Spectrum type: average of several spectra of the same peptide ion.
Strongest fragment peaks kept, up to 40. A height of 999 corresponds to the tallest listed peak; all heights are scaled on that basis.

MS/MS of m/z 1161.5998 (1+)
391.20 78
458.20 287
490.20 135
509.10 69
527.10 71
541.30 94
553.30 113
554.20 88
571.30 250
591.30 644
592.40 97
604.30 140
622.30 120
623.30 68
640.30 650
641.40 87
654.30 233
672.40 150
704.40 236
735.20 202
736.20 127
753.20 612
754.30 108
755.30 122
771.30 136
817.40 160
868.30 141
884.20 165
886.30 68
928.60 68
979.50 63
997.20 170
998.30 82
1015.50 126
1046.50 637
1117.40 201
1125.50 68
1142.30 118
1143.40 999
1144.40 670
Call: DTQLITVDEK 99%
Elemental formula: C49H84N12O20; Theoretical neutral mass: 1160.5925 Da; Source protein: NADH dehydrogenase [ubiquinone] iron-sulfur protein 4, mitochondrial (Ndufs4, Q5XIF3); Residues: 49-58; Protein's organism: Rattus norvegicus
Peak assignments: 391.20 (y3); 458.20 (b4); 490.20 (y4); 553.30 (b5-H2O); 571.30 (b5); 591.30 (y5); 592.40 (y5 M+1); 654.30 (b6-H2O); 672.40 (b6); 704.40 (y6); 753.20 (b7-H2O); 754.30 (b7-H2O M+1); 771.30 (b7); 817.40 (y7); 1015.50 (b9); 1046.50 (y9)

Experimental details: Sample species: Rattus norvegicus. Fragmented by CID. The fragment scans are low resolution (about ±0.5 m/z).